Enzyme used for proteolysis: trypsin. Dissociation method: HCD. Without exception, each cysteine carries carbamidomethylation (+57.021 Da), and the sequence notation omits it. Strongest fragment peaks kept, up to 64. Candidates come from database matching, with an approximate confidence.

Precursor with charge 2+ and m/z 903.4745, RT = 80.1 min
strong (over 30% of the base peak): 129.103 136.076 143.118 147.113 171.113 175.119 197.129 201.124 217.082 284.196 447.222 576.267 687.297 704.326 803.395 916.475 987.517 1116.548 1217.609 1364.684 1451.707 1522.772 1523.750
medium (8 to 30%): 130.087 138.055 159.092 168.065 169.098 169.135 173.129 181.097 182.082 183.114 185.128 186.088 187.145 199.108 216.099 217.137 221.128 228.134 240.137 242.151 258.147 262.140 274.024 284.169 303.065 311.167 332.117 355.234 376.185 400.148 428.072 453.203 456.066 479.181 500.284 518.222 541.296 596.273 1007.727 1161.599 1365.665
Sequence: GILASFTEAIVQEANDK
How sure: very likely
PTMs: none | Monoisotopic mass: 1804.9207 Da | Precursor mass error: +7.6 ppm | Bonds covered: 15 of 16 | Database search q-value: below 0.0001
Annotated peaks: y1-H2O (129.103), y1-NH3 (130.087), a2 (143.118), y1 (147.113), b2 (171.113), int(LA) (185.128), int(AN) (186.088), int(VQ) (228.134), y2 (262.140), b3 (284.196), b4 (355.234), y3 (376.185), y4 (447.222), y5 (576.267), y6-NH3 (687.297), y6 (704.326), y7 (803.395), y8 (916.475), y9 (987.517), y10 (1116.548), y11 (1217.609), y12 (1364.684), y13 (1451.707)